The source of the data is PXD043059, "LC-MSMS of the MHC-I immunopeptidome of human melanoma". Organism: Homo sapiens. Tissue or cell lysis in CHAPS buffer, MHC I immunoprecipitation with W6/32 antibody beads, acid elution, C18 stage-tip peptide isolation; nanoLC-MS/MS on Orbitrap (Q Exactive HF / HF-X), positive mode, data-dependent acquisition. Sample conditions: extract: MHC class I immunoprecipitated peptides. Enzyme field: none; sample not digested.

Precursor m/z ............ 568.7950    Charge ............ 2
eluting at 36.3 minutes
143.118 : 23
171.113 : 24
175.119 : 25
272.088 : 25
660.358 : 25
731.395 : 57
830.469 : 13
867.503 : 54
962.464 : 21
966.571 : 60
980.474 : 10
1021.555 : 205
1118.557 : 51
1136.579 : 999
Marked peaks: y1 +R (175.119), y9 (1021.555), b9 (962.464), y5-NH3 (660.358), y6-NH3 (731.395), y7-NH3 (830.469), b3-H2O (272.088), parent (1136.579)
Candidate: DSSVAARFQR
P(correct): 60%
Measured neutral mass: 1135.575 Da